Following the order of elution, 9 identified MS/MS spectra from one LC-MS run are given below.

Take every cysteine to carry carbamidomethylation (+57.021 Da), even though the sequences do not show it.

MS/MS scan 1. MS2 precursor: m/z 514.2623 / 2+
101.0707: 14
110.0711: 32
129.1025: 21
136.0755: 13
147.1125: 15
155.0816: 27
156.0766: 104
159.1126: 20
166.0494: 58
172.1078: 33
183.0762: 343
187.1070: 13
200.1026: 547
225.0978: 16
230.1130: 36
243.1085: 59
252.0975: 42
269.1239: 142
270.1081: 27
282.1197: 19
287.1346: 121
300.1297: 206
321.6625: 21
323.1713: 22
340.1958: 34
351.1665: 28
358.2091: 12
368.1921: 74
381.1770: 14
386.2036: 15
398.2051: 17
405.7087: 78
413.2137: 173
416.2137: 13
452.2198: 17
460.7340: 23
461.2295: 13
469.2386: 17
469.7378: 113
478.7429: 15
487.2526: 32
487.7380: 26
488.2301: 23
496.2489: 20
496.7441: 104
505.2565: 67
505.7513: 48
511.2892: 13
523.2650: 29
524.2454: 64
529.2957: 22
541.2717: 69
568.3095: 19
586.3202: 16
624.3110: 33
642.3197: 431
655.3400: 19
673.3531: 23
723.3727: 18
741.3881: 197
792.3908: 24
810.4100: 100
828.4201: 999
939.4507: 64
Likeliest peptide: AQSVTQLGSH
Est. probability: 0.99
Competing matches: nothing close
Mods: none | Calculated monoisotopic mass: 1026.5094 Da | Mass error: +0.6 ppm | Order not shown by the fragments: none
Peak identities:
101.0707: 14 = immonium Q
110.0711: 32 = immonium H
129.1025: 21 = n/a
136.0755: 13 = n/a
147.1125: 15 = n/a
155.0816: 27 = n/a
156.0766: 104 = y(1)
159.1126: 20 = SV-CO internal
166.0494: 58 = n/a
172.1078: 33 = a(2)
183.0762: 343 = b(2)-NH3
187.1070: 13 = SV internal
200.1026: 547 = b(2)
225.0978: 16 = y(2)-H2O
230.1130: 36 = TQ internal
243.1085: 59 = y(2)
252.0975: 42 = n/a
269.1239: 142 = b(3)-H2O
270.1081: 27 = b(3)-NH3
282.1197: 19 = y(3)-H2O
287.1346: 121 = b(3)
300.1297: 206 = y(3)
321.6625: 21 = y(6)++
323.1713: 22 = n/a
340.1958: 34 = n/a
351.1665: 28 = n/a
358.2091: 12 = a(4)
368.1921: 74 = b(4)-H2O
381.1770: 14 = n/a
386.2036: 15 = b(4)
398.2051: 17 = n/a
405.7087: 78 = y(8)-H2O++
413.2137: 173 = y(4)
416.2137: 13 = QSVT internal
452.2198: 17 = n/a
460.7340: 23 = n/a
461.2295: 13 = n/a
469.2386: 17 = b(5)-H2O
469.7378: 113 = y(9)-H2O++
478.7429: 15 = y(9)++
487.2526: 32 = b(5)
487.7380: 26 = n/a
488.2301: 23 = n/a
496.2489: 20 = n/a
496.7441: 104 = n/a
505.2565: 67 = p-H2O++
505.7513: 48 = p-NH3++
511.2892: 13 = n/a
523.2650: 29 = y(5)-H2O
524.2454: 64 = y(5)-NH3
529.2957: 22 = n/a
541.2717: 69 = y(5)
568.3095: 19 = n/a
586.3202: 16 = n/a
624.3110: 33 = y(6)-H2O
642.3197: 431 = y(6)
655.3400: 19 = n/a
673.3531: 23 = n/a
723.3727: 18 = y(7)-H2O
741.3881: 197 = y(7)
792.3908: 24 = n/a
810.4100: 100 = y(8)-H2O
828.4201: 999 = y(8)
939.4507: 64 = y(9)-NH3

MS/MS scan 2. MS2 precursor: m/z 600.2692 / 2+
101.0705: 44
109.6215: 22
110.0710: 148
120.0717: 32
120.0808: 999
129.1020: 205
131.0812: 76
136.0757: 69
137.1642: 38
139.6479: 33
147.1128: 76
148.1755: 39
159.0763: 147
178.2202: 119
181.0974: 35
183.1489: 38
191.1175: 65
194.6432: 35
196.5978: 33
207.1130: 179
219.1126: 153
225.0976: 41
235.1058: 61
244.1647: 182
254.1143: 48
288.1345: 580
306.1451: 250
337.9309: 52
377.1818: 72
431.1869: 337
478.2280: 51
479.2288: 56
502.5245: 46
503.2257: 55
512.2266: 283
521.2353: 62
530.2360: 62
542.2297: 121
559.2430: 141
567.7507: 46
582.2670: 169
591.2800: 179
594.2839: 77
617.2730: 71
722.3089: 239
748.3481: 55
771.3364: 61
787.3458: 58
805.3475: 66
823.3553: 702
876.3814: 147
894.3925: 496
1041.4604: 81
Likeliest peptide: ASFATYQHSTS
Est. probability: 0.99
Competing matches: nothing close
Mods: none | Calculated monoisotopic mass: 1198.5255 Da | Mass error: -1.3 ppm | Order not shown by the fragments: A1-S2, H8-S11
Peak identities:
101.0705: 44 = immonium Q
109.6215: 22 = n/a
110.0710: 148 = immonium H
120.0717: 32 = n/a
120.0808: 999 = immonium F
129.1020: 205 = n/a
131.0812: 76 = a(2)
136.0757: 69 = immonium Y
137.1642: 38 = n/a
139.6479: 33 = n/a
147.1128: 76 = n/a
148.1755: 39 = n/a
159.0763: 147 = b(2)
178.2202: 119 = n/a
181.0974: 35 = n/a
183.1489: 38 = n/a
191.1175: 65 = FA-CO internal
194.6432: 35 = n/a
196.5978: 33 = n/a
207.1130: 179 = SF-CO internal
219.1126: 153 = FA internal
225.0976: 41 = HS internal
235.1058: 61 = SF internal
244.1647: 182 = n/a
254.1143: 48 = n/a
288.1345: 580 = b(3)-H2O
306.1451: 250 = b(3)
337.9309: 52 = n/a
377.1818: 72 = b(4)
431.1869: 337 = y(4)
478.2280: 51 = b(5)
479.2288: 56 = n/a
502.5245: 46 = n/a
503.2257: 55 = n/a
512.2266: 283 = y(9)-H2O++
521.2353: 62 = y(9)++
530.2360: 62 = TYQH internal
542.2297: 121 = n/a
559.2430: 141 = y(5)
567.7507: 46 = n/a
582.2670: 169 = n/a
591.2800: 179 = n/a
594.2839: 77 = n/a
617.2730: 71 = n/a
722.3089: 239 = y(6)
748.3481: 55 = n/a
771.3364: 61 = n/a
787.3458: 58 = n/a
805.3475: 66 = y(7)-H2O
823.3553: 702 = y(7)
876.3814: 147 = y(8)-H2O
894.3925: 496 = y(8)
1041.4604: 81 = y(9)

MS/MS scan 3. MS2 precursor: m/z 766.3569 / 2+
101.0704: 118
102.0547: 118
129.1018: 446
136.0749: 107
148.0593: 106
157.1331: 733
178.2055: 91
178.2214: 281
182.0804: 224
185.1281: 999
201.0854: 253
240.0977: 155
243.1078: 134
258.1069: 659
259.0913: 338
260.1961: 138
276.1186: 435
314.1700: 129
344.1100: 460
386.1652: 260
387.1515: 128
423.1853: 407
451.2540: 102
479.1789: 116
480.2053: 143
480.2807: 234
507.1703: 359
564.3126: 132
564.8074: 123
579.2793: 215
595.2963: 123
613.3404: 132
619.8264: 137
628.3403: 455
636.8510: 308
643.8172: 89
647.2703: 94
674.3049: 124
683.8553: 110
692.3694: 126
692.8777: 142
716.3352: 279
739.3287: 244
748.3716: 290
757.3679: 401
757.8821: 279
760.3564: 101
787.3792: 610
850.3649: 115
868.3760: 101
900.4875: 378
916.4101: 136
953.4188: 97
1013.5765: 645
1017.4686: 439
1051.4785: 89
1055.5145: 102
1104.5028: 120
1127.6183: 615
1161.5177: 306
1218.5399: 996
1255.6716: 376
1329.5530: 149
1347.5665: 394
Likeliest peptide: LAEGGSTEAHVGPGSY
Est. probability: 0.99
Competing matches: nothing close
Mods: none | Calculated monoisotopic mass: 1530.6951 Da | Mass error: +2.7 ppm | Order not shown by the fragments: L1-A2, P13-S15
Peak identities:
101.0704: 118 = n/a
102.0547: 118 = immonium E
129.1018: 446 = n/a
136.0749: 107 = immonium Y
148.0593: 106 = n/a
157.1331: 733 = a(2)
178.2055: 91 = n/a
178.2214: 281 = n/a
182.0804: 224 = y(1)
185.1281: 999 = b(2)
201.0854: 253 = AE internal
240.0977: 155 = AEG-H2O internal
243.1078: 134 = n/a
258.1069: 659 = AEG internal
259.0913: 338 = n/a
260.1961: 138 = n/a
276.1186: 435 = n/a
314.1700: 129 = b(3)
344.1100: 460 = n/a
386.1652: 260 = n/a
387.1515: 128 = n/a
423.1853: 407 = y(4)
451.2540: 102 = n/a
479.1789: 116 = n/a
480.2053: 143 = y(5)
480.2807: 234 = n/a
507.1703: 359 = n/a
564.3126: 132 = n/a
564.8074: 123 = n/a
579.2793: 215 = y(6)
595.2963: 123 = n/a
613.3404: 132 = n/a
619.8264: 137 = n/a
628.3403: 455 = n/a
636.8510: 308 = n/a
643.8172: 89 = n/a
647.2703: 94 = n/a
674.3049: 124 = y(14)++
683.8553: 110 = n/a
692.3694: 126 = n/a
692.8777: 142 = n/a
716.3352: 279 = y(7)
739.3287: 244 = n/a
748.3716: 290 = n/a
757.3679: 401 = p-H2O++
757.8821: 279 = p-H2O++ M+1
760.3564: 101 = n/a
787.3792: 610 = y(8)
850.3649: 115 = n/a
868.3760: 101 = n/a
900.4875: 378 = n/a
916.4101: 136 = y(9)
953.4188: 97 = b(10)
1013.5765: 645 = n/a
1017.4686: 439 = y(10)
1051.4785: 89 = n/a
1055.5145: 102 = n/a
1104.5028: 120 = y(11)
1127.6183: 615 = n/a
1161.5177: 306 = y(12)
1218.5399: 996 = y(13)
1255.6716: 376 = n/a
1329.5530: 149 = y(14)-H2O
1347.5665: 394 = y(14)

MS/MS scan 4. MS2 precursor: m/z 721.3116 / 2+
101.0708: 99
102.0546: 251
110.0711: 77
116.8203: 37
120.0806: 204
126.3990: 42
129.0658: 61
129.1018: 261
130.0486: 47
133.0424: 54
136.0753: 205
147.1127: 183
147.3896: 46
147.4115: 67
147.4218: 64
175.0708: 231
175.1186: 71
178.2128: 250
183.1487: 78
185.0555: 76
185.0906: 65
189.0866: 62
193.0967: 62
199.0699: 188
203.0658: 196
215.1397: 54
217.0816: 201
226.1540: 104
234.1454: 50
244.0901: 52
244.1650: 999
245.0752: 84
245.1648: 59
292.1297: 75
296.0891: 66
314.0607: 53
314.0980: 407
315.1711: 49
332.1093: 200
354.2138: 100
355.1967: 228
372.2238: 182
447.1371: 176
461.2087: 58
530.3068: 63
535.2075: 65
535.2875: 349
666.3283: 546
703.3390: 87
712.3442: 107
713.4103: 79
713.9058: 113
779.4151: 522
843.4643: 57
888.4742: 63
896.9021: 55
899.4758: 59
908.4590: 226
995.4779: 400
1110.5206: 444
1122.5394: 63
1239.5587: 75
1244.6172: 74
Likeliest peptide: DSEDSELMYQPK
Est. probability: 0.99
Competing matches: nothing close
Mods: none | Calculated monoisotopic mass: 1440.6079 Da | Mass error: +0.5 ppm | Order not shown by the fragments: D1-S2
Peak identities:
101.0708: 99 = immonium Q
102.0546: 251 = immonium E
110.0711: 77 = n/a
116.8203: 37 = n/a
120.0806: 204 = n/a
126.3990: 42 = n/a
129.0658: 61 = n/a
129.1018: 261 = y(1)-H2O
130.0486: 47 = n/a
133.0424: 54 = n/a
136.0753: 205 = immonium Y
147.1127: 183 = y(1)
147.3896: 46 = n/a
147.4115: 67 = n/a
147.4218: 64 = n/a
175.0708: 231 = a(2)
175.1186: 71 = n/a
178.2128: 250 = n/a
183.1487: 78 = n/a
185.0555: 76 = b(2)-H2O
185.0906: 65 = n/a
189.0866: 62 = SE-CO internal
193.0967: 62 = n/a
199.0699: 188 = SE-H2O internal
203.0658: 196 = b(2)
215.1397: 54 = n/a
217.0816: 201 = SE internal
226.1540: 104 = y(2)-H2O
234.1454: 50 = n/a
244.0901: 52 = n/a
244.1650: 999 = y(2)
245.0752: 84 = ED internal
245.1648: 59 = y(2) M+1
292.1297: 75 = YQ internal
296.0891: 66 = n/a
314.0607: 53 = n/a
314.0980: 407 = b(3)-H2O
315.1711: 49 = n/a
332.1093: 200 = b(3)
354.2138: 100 = y(3)-H2O
355.1967: 228 = y(3)-NH3
372.2238: 182 = y(3)
447.1371: 176 = b(4)
461.2087: 58 = SELM internal
530.3068: 63 = n/a
535.2075: 65 = n/a
535.2875: 349 = y(4)
666.3283: 546 = y(5)
703.3390: 87 = n/a
712.3442: 107 = n/a
713.4103: 79 = n/a
713.9058: 113 = n/a
779.4151: 522 = y(6)
843.4643: 57 = n/a
888.4742: 63 = n/a
896.9021: 55 = n/a
899.4758: 59 = n/a
908.4590: 226 = y(7)
995.4779: 400 = y(8)
1110.5206: 444 = y(9)
1122.5394: 63 = n/a
1239.5587: 75 = y(10)
1244.6172: 74 = n/a

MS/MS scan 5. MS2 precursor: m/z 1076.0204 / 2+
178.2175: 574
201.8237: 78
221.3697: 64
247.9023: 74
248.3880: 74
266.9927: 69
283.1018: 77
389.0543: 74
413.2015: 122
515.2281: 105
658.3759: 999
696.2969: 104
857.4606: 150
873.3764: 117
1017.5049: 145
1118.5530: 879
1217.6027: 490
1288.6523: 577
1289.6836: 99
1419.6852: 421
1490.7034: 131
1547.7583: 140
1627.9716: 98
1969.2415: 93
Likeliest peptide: LAGCTTGAMAVTCAQPTDVVK
Est. probability: 0.90
Competing matches: nothing close
Mods: only the fixed ones | Calculated monoisotopic mass: 2150.0170 Da | Mass error: +4.3 ppm | Order not shown by the fragments: L1-T6, A14-Q15, P16-K21
Peak identities:
178.2175: 574 = n/a
201.8237: 78 = n/a
221.3697: 64 = n/a
247.9023: 74 = n/a
248.3880: 74 = n/a
266.9927: 69 = n/a
283.1018: 77 = n/a
389.0543: 74 = n/a
413.2015: 122 = PTDV internal
515.2281: 105 = n/a
658.3759: 999 = y(6)
696.2969: 104 = n/a
857.4606: 150 = y(8)
873.3764: 117 = n/a
1017.5049: 145 = y(9)
1118.5530: 879 = y(10)
1217.6027: 490 = y(11)
1288.6523: 577 = y(12)
1289.6836: 99 = n/a
1419.6852: 421 = y(13)
1490.7034: 131 = y(14)
1547.7583: 140 = y(15)
1627.9716: 98 = n/a
1969.2415: 93 = n/a

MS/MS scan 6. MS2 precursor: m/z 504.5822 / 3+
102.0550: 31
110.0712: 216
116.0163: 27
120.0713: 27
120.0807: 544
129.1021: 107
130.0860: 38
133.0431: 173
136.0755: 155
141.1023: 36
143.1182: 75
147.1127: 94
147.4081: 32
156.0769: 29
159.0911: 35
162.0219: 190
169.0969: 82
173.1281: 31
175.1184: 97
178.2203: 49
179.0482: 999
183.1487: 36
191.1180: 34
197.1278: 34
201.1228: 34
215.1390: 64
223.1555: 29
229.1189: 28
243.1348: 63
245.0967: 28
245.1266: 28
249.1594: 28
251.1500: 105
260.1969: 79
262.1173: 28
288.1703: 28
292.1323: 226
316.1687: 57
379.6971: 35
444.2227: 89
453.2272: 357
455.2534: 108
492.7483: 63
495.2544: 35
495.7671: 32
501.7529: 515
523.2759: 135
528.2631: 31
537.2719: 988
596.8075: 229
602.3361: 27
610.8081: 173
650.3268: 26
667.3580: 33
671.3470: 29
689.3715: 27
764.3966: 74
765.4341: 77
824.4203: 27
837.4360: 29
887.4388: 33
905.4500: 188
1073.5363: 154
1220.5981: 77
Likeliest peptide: HLLTHSSEPAFLC
Est. probability: 0.99
Competing matches: nothing close
Mods: only the fixed ones | Calculated monoisotopic mass: 1510.7238 Da | Mass error: +0.6 ppm | Order not shown by the fragments: H1-L2, L3-H5, S7-E8
Peak identities:
102.0550: 31 = immonium E
110.0712: 216 = immonium H
116.0163: 27 = n/a
120.0713: 27 = n/a
120.0807: 544 = immonium F
129.1021: 107 = n/a
130.0860: 38 = n/a
133.0431: 173 = immonium C(cam)
136.0755: 155 = n/a
141.1023: 36 = PA-CO internal
143.1182: 75 = n/a
147.1127: 94 = n/a
147.4081: 32 = n/a
156.0769: 29 = n/a
159.0911: 35 = n/a
162.0219: 190 = n/a
169.0969: 82 = PA internal
173.1281: 31 = n/a
175.1184: 97 = n/a
178.2203: 49 = n/a
179.0482: 999 = y(1)
183.1487: 36 = n/a
191.1180: 34 = n/a
197.1278: 34 = LT-H2O internal
201.1228: 34 = n/a
215.1390: 64 = LT internal
223.1555: 29 = a(2)
229.1189: 28 = n/a
243.1348: 63 = n/a
245.0967: 28 = n/a
245.1266: 28 = n/a
249.1594: 28 = n/a
251.1500: 105 = b(2)
260.1969: 79 = n/a
262.1173: 28 = n/a
288.1703: 28 = n/a
292.1323: 226 = y(2)
316.1687: 57 = PAF internal
379.6971: 35 = b(7)-H2O++
444.2227: 89 = b(8)-H2O++
453.2272: 357 = b(8)++
455.2534: 108 = n/a
492.7483: 63 = b(9)-H2O++
495.2544: 35 = n/a
495.7671: 32 = n/a
501.7529: 515 = b(9)++
523.2759: 135 = n/a
528.2631: 31 = b(10)-H2O++
537.2719: 988 = b(10)++
596.8075: 229 = n/a
602.3361: 27 = b(5)
610.8081: 173 = b(11)++
650.3268: 26 = n/a
667.3580: 33 = n/a
671.3470: 29 = n/a
689.3715: 27 = b(6)
764.3966: 74 = n/a
765.4341: 77 = n/a
824.4203: 27 = n/a
837.4360: 29 = n/a
887.4388: 33 = b(8)-H2O
905.4500: 188 = b(8)
1073.5363: 154 = b(10)
1220.5981: 77 = b(11)

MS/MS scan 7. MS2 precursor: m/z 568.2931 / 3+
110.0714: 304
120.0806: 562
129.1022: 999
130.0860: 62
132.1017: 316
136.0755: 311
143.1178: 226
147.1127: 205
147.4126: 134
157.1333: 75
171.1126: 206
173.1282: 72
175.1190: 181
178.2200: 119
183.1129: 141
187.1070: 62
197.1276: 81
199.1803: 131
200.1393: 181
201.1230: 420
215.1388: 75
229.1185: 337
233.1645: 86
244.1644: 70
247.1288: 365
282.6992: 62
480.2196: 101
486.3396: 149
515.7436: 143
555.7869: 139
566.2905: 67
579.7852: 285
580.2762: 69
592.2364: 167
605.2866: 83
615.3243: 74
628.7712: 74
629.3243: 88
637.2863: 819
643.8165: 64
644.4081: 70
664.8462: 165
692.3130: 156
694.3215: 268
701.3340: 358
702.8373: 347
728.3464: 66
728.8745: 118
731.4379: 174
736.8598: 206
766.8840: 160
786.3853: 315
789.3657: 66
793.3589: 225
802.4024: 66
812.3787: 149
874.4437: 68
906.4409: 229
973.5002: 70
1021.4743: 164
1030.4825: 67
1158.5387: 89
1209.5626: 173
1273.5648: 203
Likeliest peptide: VAKPPVM[Oxidation]SFHFAQDL
Est. probability: 0.99
Competing matches: nothing close
Mods: oxidation on M7 | Calculated monoisotopic mass: 1701.8549 Da | Mass error: +1.5 ppm | Order not shown by the fragments: P4-H10
Peak identities:
110.0714: 304 = immonium H
120.0806: 562 = immonium F
129.1022: 999 = n/a
130.0860: 62 = n/a
132.1017: 316 = y(1)
136.0755: 311 = n/a
143.1178: 226 = a(2)
147.1127: 205 = n/a
147.4126: 134 = n/a
157.1333: 75 = n/a
171.1126: 206 = b(2)
173.1282: 72 = n/a
175.1190: 181 = n/a
178.2200: 119 = n/a
183.1129: 141 = n/a
187.1070: 62 = n/a
197.1276: 81 = n/a
199.1803: 131 = n/a
200.1393: 181 = n/a
201.1230: 420 = n/a
215.1388: 75 = n/a
229.1185: 337 = y(2)-H2O
233.1645: 86 = n/a
244.1644: 70 = n/a
247.1288: 365 = y(2)
282.6992: 62 = n/a
480.2196: 101 = n/a
486.3396: 149 = n/a
515.7436: 143 = n/a
555.7869: 139 = b(10)++
566.2905: 67 = n/a
579.7852: 285 = n/a
580.2762: 69 = n/a
592.2364: 167 = n/a
605.2866: 83 = n/a
615.3243: 74 = n/a
628.7712: 74 = n/a
629.3243: 88 = b(11)++
637.2863: 819 = n/a
643.8165: 64 = n/a
644.4081: 70 = n/a
664.8462: 165 = b(12)++
692.3130: 156 = n/a
694.3215: 268 = y(12)-NH3++
701.3340: 358 = n/a
702.8373: 347 = y(12)++
728.3464: 66 = n/a
728.8745: 118 = b(13)++
731.4379: 174 = n/a
736.8598: 206 = n/a
766.8840: 160 = y(13)++
786.3853: 315 = b(14)++
789.3657: 66 = n/a
793.3589: 225 = n/a
802.4024: 66 = y(14)++
812.3787: 149 = n/a
874.4437: 68 = n/a
906.4409: 229 = n/a
973.5002: 70 = n/a
1021.4743: 164 = n/a
1030.4825: 67 = n/a
1158.5387: 89 = n/a
1209.5626: 173 = n/a
1273.5648: 203 = n/a

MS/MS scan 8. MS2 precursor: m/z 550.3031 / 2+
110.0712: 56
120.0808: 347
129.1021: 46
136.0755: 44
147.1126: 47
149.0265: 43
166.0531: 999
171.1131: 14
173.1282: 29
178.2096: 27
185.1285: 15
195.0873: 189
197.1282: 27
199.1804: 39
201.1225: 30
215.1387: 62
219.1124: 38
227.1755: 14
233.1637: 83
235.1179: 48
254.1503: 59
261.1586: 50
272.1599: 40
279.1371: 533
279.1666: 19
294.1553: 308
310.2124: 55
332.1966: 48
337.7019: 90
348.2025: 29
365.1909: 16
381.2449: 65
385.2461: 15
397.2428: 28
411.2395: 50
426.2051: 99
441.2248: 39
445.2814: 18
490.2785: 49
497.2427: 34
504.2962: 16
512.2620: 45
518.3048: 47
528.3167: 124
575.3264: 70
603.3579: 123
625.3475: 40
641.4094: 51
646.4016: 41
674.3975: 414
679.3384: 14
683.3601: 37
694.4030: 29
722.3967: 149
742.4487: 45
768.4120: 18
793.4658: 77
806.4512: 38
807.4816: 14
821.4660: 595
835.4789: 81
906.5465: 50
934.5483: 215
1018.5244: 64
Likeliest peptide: GHVPVLAFIM[Oxidation]
Est. probability: 0.99
Competing matches: nothing close
Mods: oxidation on M10 | Calculated monoisotopic mass: 1098.5896 Da | Mass error: +1.9 ppm | Order not shown by the fragments: G1-H2, P4-V5
Peak identities:
110.0712: 56 = immonium H
120.0808: 347 = immonium F
129.1021: 46 = n/a
136.0755: 44 = n/a
147.1126: 47 = n/a
149.0265: 43 = n/a
166.0531: 999 = y(1)
171.1131: 14 = n/a
173.1282: 29 = n/a
178.2096: 27 = n/a
185.1285: 15 = LA internal
195.0873: 189 = b(2)
197.1282: 27 = VP internal
199.1804: 39 = n/a
201.1225: 30 = n/a
215.1387: 62 = y(2)-CH4SO
219.1124: 38 = AF internal
227.1755: 14 = n/a
233.1637: 83 = FI-CO internal
235.1179: 48 = n/a
254.1503: 59 = n/a
261.1586: 50 = FI internal
272.1599: 40 = n/a
279.1371: 533 = y(2)
279.1666: 19 = n/a
294.1553: 308 = b(3)
310.2124: 55 = PVL internal
332.1966: 48 = LAF internal
337.7019: 90 = b(7)++
348.2025: 29 = n/a
365.1909: 16 = n/a
381.2449: 65 = PVLA internal
385.2461: 15 = n/a
397.2428: 28 = n/a
411.2395: 50 = b(8)++
426.2051: 99 = y(3)
441.2248: 39 = n/a
445.2814: 18 = LAFI internal
490.2785: 49 = b(5)
497.2427: 34 = y(4)
504.2962: 16 = n/a
512.2620: 45 = n/a
518.3048: 47 = p-CH4SO++
528.3167: 124 = PVLAF internal
575.3264: 70 = n/a
603.3579: 123 = b(6)
625.3475: 40 = n/a
641.4094: 51 = PVLAFI internal
646.4016: 41 = a(7)
674.3975: 414 = b(7)
679.3384: 14 = n/a
683.3601: 37 = n/a
694.4030: 29 = n/a
722.3967: 149 = n/a
742.4487: 45 = y(7)-CH4SO
768.4120: 18 = n/a
793.4658: 77 = a(8)
806.4512: 38 = y(7)
807.4816: 14 = n/a
821.4660: 595 = b(8)
835.4789: 81 = n/a
906.5465: 50 = a(9)
934.5483: 215 = b(9)
1018.5244: 64 = n/a

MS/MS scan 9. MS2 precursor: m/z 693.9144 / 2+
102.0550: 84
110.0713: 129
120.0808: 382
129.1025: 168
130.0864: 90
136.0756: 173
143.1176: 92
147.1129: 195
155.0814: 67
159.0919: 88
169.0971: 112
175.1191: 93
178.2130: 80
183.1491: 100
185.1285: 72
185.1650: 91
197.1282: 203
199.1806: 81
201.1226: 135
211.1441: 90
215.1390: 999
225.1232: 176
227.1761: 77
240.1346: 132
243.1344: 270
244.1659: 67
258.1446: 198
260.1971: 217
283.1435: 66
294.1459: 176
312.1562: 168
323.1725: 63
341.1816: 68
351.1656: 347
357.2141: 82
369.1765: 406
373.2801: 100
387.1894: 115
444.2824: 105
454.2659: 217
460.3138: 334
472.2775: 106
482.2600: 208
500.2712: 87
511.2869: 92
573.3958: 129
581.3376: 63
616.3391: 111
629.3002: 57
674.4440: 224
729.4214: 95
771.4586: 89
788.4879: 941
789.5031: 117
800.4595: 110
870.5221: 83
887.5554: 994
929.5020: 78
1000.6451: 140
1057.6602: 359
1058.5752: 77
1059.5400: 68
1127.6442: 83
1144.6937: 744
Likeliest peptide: ELSGLVNTISILK
Est. probability: 0.99
Competing matches: nothing close
Mods: none | Calculated monoisotopic mass: 1385.8130 Da | Mass error: +0.9 ppm | Order not shown by the fragments: E1-L2
Peak identities:
102.0550: 84 = a(1)
110.0713: 129 = n/a
120.0808: 382 = n/a
129.1025: 168 = y(1)-H2O
130.0864: 90 = y(1)-NH3
136.0756: 173 = n/a
143.1176: 92 = n/a
147.1129: 195 = y(1)
155.0814: 67 = n/a
159.0919: 88 = n/a
169.0971: 112 = n/a
175.1191: 93 = n/a
178.2130: 80 = n/a
183.1491: 100 = n/a
185.1285: 72 = n/a
185.1650: 91 = n/a
197.1282: 203 = n/a
199.1806: 81 = IL-CO internal
201.1226: 135 = LS internal
211.1441: 90 = n/a
215.1390: 999 = a(2)
225.1232: 176 = b(2)-H2O
227.1761: 77 = IL internal
240.1346: 132 = LSG-H2O internal
243.1344: 270 = b(2)
244.1659: 67 = n/a
258.1446: 198 = LSG internal
260.1971: 217 = y(2)
283.1435: 66 = n/a
294.1459: 176 = n/a
312.1562: 168 = b(3)-H2O
323.1725: 63 = n/a
341.1816: 68 = n/a
351.1656: 347 = n/a
357.2141: 82 = SGLV internal
369.1765: 406 = b(4)-H2O
373.2801: 100 = y(3)
387.1894: 115 = b(4)
444.2824: 105 = y(8)++
454.2659: 217 = n/a
460.3138: 334 = y(4)
472.2775: 106 = a(5)
482.2600: 208 = b(5)-H2O
500.2712: 87 = b(5)
511.2869: 92 = n/a
573.3958: 129 = y(5)
581.3376: 63 = n/a
616.3391: 111 = n/a
629.3002: 57 = n/a
674.4440: 224 = y(6)
729.4214: 95 = n/a
771.4586: 89 = y(7)-NH3
788.4879: 941 = y(7)
789.5031: 117 = y(7) M+1
800.4595: 110 = n/a
870.5221: 83 = y(8)-NH3
887.5554: 994 = y(8)
929.5020: 78 = n/a
1000.6451: 140 = y(9)
1057.6602: 359 = y(10)
1058.5752: 77 = n/a
1059.5400: 68 = n/a
1127.6442: 83 = n/a
1144.6937: 744 = y(11)

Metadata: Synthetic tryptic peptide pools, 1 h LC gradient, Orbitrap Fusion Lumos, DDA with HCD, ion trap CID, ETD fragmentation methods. Sample conditions: run type: standard; material: synthetic tryptic peptide pool. Fragmentation was done with HCD. Material: synthetic peptides.